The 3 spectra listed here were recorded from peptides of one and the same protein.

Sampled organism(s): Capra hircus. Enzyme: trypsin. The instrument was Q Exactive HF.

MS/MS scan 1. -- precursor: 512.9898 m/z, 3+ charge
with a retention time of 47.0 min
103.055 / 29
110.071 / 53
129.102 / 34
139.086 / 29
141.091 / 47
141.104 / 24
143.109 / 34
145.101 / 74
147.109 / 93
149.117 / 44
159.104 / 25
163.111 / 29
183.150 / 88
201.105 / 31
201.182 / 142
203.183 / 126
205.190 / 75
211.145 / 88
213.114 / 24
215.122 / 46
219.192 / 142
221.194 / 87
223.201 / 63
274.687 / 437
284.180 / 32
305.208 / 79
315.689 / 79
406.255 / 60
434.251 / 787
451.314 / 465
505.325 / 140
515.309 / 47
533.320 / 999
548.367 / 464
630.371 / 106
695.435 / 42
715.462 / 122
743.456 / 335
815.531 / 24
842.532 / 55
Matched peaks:
| m/z | ion |
|---|---|
| 451.314 | y1 +K[+304.2054] |
| 548.367 | y2 +P |
| 274.687 | y2^2+ |
| 695.435 | y3 +F |
| 434.251 | b1 +[+304.2054]-E |
| 533.320 | b2 +V |
| 630.371 | b3 +P |
| 743.456 | b4 +L |
| 515.309 | b2-H2O |
| 406.255 | a1 |
| 505.325 | a2 |
| 715.462 | a4 |
| 183.150 | int. PL-CO |
| 211.145 | int. PL |
| 305.208 | tag ion |
Likeliest peptide: [+304.2054]-EVPLVFPK[+304.2054], near certain, 99%

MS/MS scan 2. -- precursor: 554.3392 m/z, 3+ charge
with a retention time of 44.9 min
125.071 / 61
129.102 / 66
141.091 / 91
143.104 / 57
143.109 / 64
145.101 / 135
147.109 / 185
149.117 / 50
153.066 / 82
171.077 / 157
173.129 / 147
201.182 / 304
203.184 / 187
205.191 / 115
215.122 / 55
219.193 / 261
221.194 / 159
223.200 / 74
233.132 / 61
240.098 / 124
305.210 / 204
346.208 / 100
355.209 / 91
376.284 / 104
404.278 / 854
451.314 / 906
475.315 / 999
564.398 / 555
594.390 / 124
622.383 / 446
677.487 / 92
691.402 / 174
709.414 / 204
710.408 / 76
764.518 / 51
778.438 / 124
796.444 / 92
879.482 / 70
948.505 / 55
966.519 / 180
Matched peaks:
| m/z | ion |
|---|---|
| 451.314 | y1 +K[+304.2054] |
| 564.398 | y2 +L |
| 677.487 | y3 +L |
| 764.518 | y4 +S |
| 404.278 | b1 +[+304.2054]-V |
| 475.315 | b2 +A |
| 622.383 | b3 +F |
| 709.414 | b4 +S |
| 796.444 | b5 +S |
| 691.402 | b4-H2O |
| 778.438 | b5-H2O |
| 879.482 | b6-H2O |
| 966.519 | b7-H2O |
| 376.284 | a1 |
| 594.390 | a3 |
| 305.210 | tag ion |
Likeliest peptide: [+304.2054]-VAFSSTSLLK[+304.2054], near certain, 99%

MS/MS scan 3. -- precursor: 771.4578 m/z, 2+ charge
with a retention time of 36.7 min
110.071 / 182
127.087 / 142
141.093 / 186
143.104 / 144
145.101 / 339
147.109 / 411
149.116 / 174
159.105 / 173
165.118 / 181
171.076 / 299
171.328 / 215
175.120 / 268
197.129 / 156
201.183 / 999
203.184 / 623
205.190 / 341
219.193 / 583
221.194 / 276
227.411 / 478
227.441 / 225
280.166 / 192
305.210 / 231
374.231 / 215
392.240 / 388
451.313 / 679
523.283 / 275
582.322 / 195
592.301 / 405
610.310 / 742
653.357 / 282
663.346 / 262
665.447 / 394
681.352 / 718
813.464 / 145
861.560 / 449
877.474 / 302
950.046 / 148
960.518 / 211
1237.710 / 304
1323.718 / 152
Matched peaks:
| m/z | ion |
|---|---|
| 451.313 | y1 +K[+304.2054] |
| 665.447 | y3 +TL |
| 861.560 | y5 +PV |
| 392.240 | b1 +[+304.2054]-S |
| 523.283 | b2 +M |
| 610.310 | b3 +S |
| 681.352 | b4 +A |
| 877.474 | b6 +PV |
| 592.301 | b3-H2O |
| 663.346 | b4-H2O |
| 960.518 | b7-H2O |
| 582.322 | a3 |
| 653.357 | a4 |
| 305.210 | tag ion |
Likeliest peptide: [+304.2054]-SMSAPVTLK[+304.2054], near certain, 99%

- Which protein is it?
  Acyl-CoA thioesterase 9 (ACOT9, A0A452FW63).

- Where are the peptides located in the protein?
  VAFSSTSLLK (243-252), EVPLVFPK (402-409), SMSAPVTLK (426-434).

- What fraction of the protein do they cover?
  6% of the sequence (27 out of 441 residues).